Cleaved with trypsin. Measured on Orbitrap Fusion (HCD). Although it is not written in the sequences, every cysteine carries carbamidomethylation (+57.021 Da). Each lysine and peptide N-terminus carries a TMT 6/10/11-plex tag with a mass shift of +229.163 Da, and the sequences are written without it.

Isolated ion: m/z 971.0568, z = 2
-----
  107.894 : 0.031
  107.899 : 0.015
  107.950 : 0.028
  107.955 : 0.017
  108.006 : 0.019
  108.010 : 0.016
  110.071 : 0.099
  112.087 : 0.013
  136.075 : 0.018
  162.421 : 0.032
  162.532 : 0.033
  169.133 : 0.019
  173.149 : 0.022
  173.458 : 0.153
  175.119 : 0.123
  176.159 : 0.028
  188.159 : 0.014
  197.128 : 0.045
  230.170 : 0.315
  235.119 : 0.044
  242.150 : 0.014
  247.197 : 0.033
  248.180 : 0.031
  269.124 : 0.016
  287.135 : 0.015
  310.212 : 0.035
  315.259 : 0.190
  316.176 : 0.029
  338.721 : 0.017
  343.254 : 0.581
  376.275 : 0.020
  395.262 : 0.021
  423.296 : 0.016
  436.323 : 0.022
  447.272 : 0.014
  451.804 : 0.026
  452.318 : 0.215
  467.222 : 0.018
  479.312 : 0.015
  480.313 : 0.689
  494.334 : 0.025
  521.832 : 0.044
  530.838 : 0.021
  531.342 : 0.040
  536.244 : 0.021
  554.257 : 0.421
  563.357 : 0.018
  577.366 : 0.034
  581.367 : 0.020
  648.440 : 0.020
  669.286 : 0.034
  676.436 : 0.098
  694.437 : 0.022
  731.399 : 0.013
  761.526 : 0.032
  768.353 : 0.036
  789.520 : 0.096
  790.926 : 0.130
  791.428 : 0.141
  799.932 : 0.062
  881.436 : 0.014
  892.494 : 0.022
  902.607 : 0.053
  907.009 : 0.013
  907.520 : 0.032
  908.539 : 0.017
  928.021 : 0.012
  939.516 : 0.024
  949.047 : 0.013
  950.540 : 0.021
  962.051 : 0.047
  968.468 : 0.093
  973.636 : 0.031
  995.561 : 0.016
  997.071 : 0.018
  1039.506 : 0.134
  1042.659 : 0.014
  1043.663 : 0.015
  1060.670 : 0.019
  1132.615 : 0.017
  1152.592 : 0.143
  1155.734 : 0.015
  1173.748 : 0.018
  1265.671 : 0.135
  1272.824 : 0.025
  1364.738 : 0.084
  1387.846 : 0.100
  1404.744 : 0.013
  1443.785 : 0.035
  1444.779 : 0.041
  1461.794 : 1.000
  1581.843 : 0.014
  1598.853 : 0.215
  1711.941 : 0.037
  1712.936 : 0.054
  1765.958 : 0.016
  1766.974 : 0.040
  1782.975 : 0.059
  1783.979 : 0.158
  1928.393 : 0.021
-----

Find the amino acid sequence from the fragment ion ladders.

The uncharged mass of the precursor at m/z 971.0568 (2+) is 1940.099 Da.

Reading the y ions from the C-terminus, with water plus a proton (19.018) as the start:
y1 175.119: +156.101 = R
y3 467.222: +292.103 = a gap, perhaps E + Y
y4 554.257: +87.035 = S
y5 669.286: +115.029 = D
y6 768.353: +99.067 = V
y7 881.436: +113.083 = L/I
y8 968.468: +87.032 = S
y9 1039.506: +71.038 = A
y10 1152.592: +113.086 = L/I
y11 1265.671: +113.079 = L/I
y12 1364.738: +99.067 = V
y13 1461.794: +97.056 = P
y14 1598.853: +137.059 = H
MH+ exceeds the last y ion by 342.25, corresponding to L/I with the terminal +229.16

b ladder, read from the N-terminal end, beginning with a proton (1.007):
b1 343.254: +342.247 = L/I with the terminal +229.16
b2 480.313: +137.059 = H
b3 577.366: +97.053 = P
b4 676.436: +99.070 = V
b5 789.520: +113.084 = L/I
b6 902.607: +113.087 = L/I
b7 973.636: +71.029 = A
b8 1060.670: +87.034 = S
b9 1173.748: +113.078 = L/I
b10 1272.824: +99.076 = V
b11 1387.846: +115.022 = D
b(n) 1766.974: +379.128 = residues not identified by this step
End of the b ladder to MH+ - H2O: 156.12 = R

Together the steps give LHPVLLASLVDS(292.103 Da)R, with each open stretch written as its mass. L is written for L/I.

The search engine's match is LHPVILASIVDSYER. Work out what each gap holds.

292.103 = YE (calculated 292.106)
Total: 1940.093 Da calculated, 1940.099 Da from the precursor.

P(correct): 99%
Peaks accounted for: 175.119: y1, 467.222: y3, 554.257: y4, 669.286: y5, 768.353: y6, 881.436: y7, 968.468: y8, 1039.506: y9, 1152.592: y10, 1265.671: y11, 1364.738: y12, 1461.794: y13, 731.399: y13++, 1598.853: y14, 799.932: y14++, 343.254: b1, 480.313: b2, 577.366: b3, 676.436: b4, 789.520: b5, 902.607: b6, 973.636: b7, 1060.670: b8, 530.838: b8++, 1173.748: b9, 1272.824: b10, 1387.846: b11, 694.437: b11++, 1766.974: b14, 287.135: y2-NH3, 536.244: y4-H2O, 1443.785: y13-H2O, 1444.779: y13-NH3, 1581.843: y14-NH3, 790.926: y14-H2O++, 1042.659: b8-H2O, 521.832: b8-H2O++, 1155.734: b9-H2O, 315.259: a1, 452.318: a2, 648.440: a4, 761.526: a5, 962.051: p-H2O++, 169.133: internal-PV-CO, 197.128: internal-PV, 235.119: internal-HP, 310.212: internal-PVI, 423.296: internal-PVIL, 447.272: internal-HPVI, 494.334: internal-PVILA, 581.367: internal-PVILAS, 110.071: imm. H, 112.087: imm. R-NH3, 136.075: imm. Y, 230.170: intact tag, 791.428: y14-H2O++ 13C, 1043.663: b8-H2O 13C